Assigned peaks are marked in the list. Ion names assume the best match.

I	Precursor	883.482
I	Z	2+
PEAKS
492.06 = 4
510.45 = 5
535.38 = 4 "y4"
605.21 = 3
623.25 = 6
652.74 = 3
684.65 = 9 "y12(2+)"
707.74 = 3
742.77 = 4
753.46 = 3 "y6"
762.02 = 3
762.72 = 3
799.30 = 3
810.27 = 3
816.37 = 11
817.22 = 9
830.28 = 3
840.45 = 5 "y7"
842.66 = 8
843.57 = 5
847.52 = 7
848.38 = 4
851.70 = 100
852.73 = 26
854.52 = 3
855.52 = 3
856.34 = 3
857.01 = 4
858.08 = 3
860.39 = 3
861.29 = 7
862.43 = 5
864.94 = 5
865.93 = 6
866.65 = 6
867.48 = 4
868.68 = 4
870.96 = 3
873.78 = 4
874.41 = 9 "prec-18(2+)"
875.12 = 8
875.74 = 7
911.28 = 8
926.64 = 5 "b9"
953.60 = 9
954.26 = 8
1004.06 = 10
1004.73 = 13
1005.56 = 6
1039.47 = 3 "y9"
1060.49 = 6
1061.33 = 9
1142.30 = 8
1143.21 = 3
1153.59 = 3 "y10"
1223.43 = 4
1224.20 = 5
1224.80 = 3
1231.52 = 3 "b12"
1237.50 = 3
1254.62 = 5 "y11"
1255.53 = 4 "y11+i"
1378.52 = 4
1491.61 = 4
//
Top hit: VAIDLTNKASM[Oxidation]AFLQK - 99%
Formula: C78H132N20O24S; Backbone bonds with an ion: 7 of 15; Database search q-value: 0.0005; Organism: Mus musculus; Neutral mass: 1764.949 Da; Order not fixed by the main ion series: V1-D4, K8-A9, M11-A12, F13-K16

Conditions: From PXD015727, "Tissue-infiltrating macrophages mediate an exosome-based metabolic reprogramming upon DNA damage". The biological source of the sample is Mus musculus. Conditions of this sample: run type: fraction series; material: bone marrow-derived macrophage conditioned medium; medium: serum-free medium; time: 24 hours culture; extract: SDS-PAGE gel slices, in-gel trypsin digest. The proteins had been digested by trypsin. The experiment used LTQ Orbitrap as its mass spectrometer. Fragment tolerance: 0.5 m/z.